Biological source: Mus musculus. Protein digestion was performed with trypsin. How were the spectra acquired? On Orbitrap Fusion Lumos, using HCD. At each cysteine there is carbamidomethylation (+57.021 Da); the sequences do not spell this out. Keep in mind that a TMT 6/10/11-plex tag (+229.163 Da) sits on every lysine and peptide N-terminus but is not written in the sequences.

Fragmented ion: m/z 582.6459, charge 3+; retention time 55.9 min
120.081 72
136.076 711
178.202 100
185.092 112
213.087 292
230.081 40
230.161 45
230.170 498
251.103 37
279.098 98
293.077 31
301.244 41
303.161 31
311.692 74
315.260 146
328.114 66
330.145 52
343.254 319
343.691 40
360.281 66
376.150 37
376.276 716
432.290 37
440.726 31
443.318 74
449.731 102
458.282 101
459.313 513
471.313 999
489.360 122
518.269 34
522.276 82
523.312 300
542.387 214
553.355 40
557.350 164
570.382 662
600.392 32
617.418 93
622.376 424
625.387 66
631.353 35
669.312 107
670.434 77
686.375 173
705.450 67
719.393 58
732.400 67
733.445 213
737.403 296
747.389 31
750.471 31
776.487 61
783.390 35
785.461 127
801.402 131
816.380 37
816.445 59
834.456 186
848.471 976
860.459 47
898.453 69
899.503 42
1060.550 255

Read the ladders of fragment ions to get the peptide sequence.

The neutral mass is 1744.916 Da for the 3+ precursor at m/z 582.6459.

y series, reading in from the C-terminus, initial value water plus a proton (19.018):
y1 376.276: +357.258 = K(+229.16)
y2 523.312: +147.036 = M(+15.99)
y3 686.375: +163.063 = Y
y4 801.402: +115.027 = D
y5 898.453: +97.051 = P
From the last y ion to the whole peptide (MH+): 847.47 = unidentified residues

Stepping through the b ions from the N-terminus, beginning from a proton (1.007):
b1 343.254: +342.247 = L/I with the terminal +229.16
b2 471.313: +128.059 = Q
b3 570.382: +99.069 = V
b4 733.445: +163.063 = Y
b5 848.471: +115.026 = D
b7 1060.550: +212.079 = tentatively D + P, order unknown
Interval from the last b ion to the full peptide (MH+ less H2O): 667.36 = unidentified residues

The sequence assigned to this spectrum is IQVYDPDYM[Oxidation]K, and its computed mass is 1744.911 Da. Caveat: nothing in these steps tells L from I.

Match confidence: confident, 99%
Fragment annotation: y1 376.276 | y2 523.312 | y3 686.375 | y3(2+) 343.691 | y4 801.402 | y5 898.453 | y5(2+) 449.731 | b1 343.254 | b2 471.313 | b3 570.382 | b4 733.445 | b5 848.471 | b7 1060.550 | y2-64 459.313 | y3-64 622.376 | y3-64(2+) 311.692 | y4-64 737.403 | y4-18 783.390 | y5-64 834.456 | y5-18(2+) 440.726 | b3-17 553.355 | a1 315.260 | a2 443.318 | a3 542.387 | a4 705.450 | internal DP-28 185.092 | internal DP 213.087 | internal YD-28 251.103 | internal YD 279.098 | internal DPD 328.114 | internal YDP 376.150 | immonium Y 136.076 | tag ion 230.170
Another precursor seems to contribute: VEVLDNTQQLK (3+, m/z 582.35): b2 458.282 | y2 489.360 | b3 557.350 | y3 617.418 | b4 670.434 | b5 785.461 | b6 899.503